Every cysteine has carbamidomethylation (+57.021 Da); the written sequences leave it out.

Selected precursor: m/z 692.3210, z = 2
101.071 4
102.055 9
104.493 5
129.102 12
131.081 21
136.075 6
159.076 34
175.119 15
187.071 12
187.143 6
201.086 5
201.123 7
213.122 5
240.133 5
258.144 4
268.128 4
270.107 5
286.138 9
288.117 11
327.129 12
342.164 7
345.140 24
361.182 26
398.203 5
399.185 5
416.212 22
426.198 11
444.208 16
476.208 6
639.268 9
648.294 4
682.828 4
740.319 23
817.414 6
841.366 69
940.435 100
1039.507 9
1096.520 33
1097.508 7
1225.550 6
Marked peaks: y1 +R at 175.12, y3 +GE at 361.18, y4 +D at 476.21, y5 +Y at 639.27, y6 +T at 740.32, y7 +T at 841.37, y8 +V at 940.44, y9 +V at 1039.51, y10 +G at 1096.52, b2 +SA at 159.08, b3 +E at 288.12, b4 +G at 345.14, b5 +V at 444.21, b3-18 at 270.11, b4-18 at 327.13, b5-18 at 426.20, a2 at 131.08, a5 at 416.21, int(EG) at 187.07, int(AE) at 201.09, int(VT) at 201.12, int(EGV-18) at 268.13, int(EGV) at 286.14, immonium E at 102.06, immonium Y at 136.08
Call: SAEGVVTTYDGER
How sure: 99%
PTMs: none | Elemental formula: C57H90N16O24 | Error: -2.8 ppm | Explained intensity: 85% | Cleavages seen: 10 of 12 | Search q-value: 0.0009 | Species: Marchantia polymorpha | Peptide ends: one end was not made by the enzyme | Order not shown by the fragments: S1-A2, G11-E12

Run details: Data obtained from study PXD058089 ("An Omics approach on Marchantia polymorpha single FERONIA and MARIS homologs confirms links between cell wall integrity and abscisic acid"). Sample species: Marchantia polymorpha. Sample conditions: run type: fraction series; material: thallus with rhizoids; pooled conditions: Tak-1, Tak-2, Mpfer-1, Mpmri-1; extract: strong cation exchange fractionation; fraction: SCX fraction 5. For digestion, trypsin was used. Fragment spectra were generated by HCD and measured on Q Exactive Plus.